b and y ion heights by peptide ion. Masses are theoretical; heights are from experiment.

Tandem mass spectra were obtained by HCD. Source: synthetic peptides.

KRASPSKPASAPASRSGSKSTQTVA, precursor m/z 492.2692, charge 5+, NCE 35
189.123	24	y(2)
222.140	4	b(4)^2+
270.666	4	b(5)^2+
285.203	4	b(2)
290.171	2	y(3)
308.519	3	b(9)^3+
314.182	5	b(6)^2+
337.530	4	b(10)^3+
356.240	3	b(3)
361.209	19	b(11)^3+
378.230	69	b(7)^2+
393.560	4	b(12)^3+
417.239	3	b(13)^3+
426.756	11	b(8)^2+
443.272	11	b(4)
459.576	18	y(14)^3+
462.275	24	b(9)^2+
498.283	10	b(15)^3+
505.791	31	b(10)^2+
512.266	3	y(16)^3+
541.309	100	b(11)^2+
561.299	11	y(11)^2+
568.295	20	y(18)^3+
575.311	23	b(18)^3+
604.815	14	y(12)^2+
618.010	8	b(19)^3+
627.357	27	b(6)
640.334	27	y(13)^2+
680.703	6	b(21)^3+
688.860	100	y(14)^2+
724.379	6	y(15)^2+
755.452	47	b(7)
767.895	4	y(16)^2+
851.940	3	y(18)^2+

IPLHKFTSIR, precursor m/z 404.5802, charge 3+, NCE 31
175.119	31	y(1)
211.144	10	b(2)
288.203	6	y(2)
375.235	15	y(3)
376.227	10	y(6)^2+
444.756	100	y(7)^2+
476.283	32	y(4)
501.298	35	y(8)^2+
549.825	70	y(9)^2+
623.351	55	y(5)
751.446	50	y(6)
888.505	16	y(7)
924.530	1	b(8)
1001.589	2	y(8)

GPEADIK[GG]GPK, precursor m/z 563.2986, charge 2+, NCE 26
147.113	1	y(1)
155.081	44	b(2)
244.166	9	y(2)
284.124	55	b(3)
301.187	60	y(3)
355.161	28	b(4)
470.188	20	b(5)
486.261	8	y(8)^2+
534.788	72	y(9)^2+
543.325	39	y(4)
583.272	15	b(6)
656.409	33	y(5)
771.436	77	y(6)
825.410	38	b(7)
842.473	100	y(7)
882.432	8	b(8)
971.516	53	y(8)
979.484	2	b(9)

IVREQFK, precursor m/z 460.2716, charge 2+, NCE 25
147.113	59	y(1)
294.181	27	y(2)
369.261	9	b(3)
403.730	24	y(6)^2+
498.303	19	b(4)
626.362	62	b(5)
707.383	33	y(5)
773.430	100	b(6)
806.452	21	y(6)

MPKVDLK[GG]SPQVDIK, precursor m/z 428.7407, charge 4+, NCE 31
147.113	51	y(1)
260.197	100	y(2)
338.520	2	b(8)^3+
350.205	24	y(6)^2+
357.195	3	b(3)
375.224	28	y(3)
393.721	5	y(7)^2+
456.264	4	b(4)
474.292	49	y(4)
507.276	8	b(8)^2+
514.790	5	y(8)^2+
527.638	5	y(13)^3+
571.291	7	b(5)
602.351	12	y(5)
619.832	4	b(10)^2+
684.375	11	b(6)
699.404	59	y(6)
742.428	5	y(12)^2+
786.436	40	y(7)
1013.545	5	b(8)

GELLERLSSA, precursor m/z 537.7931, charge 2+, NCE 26
177.087	32	y(2)
187.071	46	b(2)
264.119	7	y(3)
300.155	54	b(3)
349.695	1	b(6)^2+
388.219	4	y(7)^2+
413.239	9	b(4)
444.761	25	y(8)^2+
449.753	3	b(8)^2+
493.269	3	b(9)^2+
533.304	19	y(5)
542.282	2	b(5)
662.347	95	y(6)
698.383	10	b(6)
775.431	100	y(7)
811.467	24	b(7)
888.515	54	y(8)
898.499	37	b(8)
985.531	5	b(9)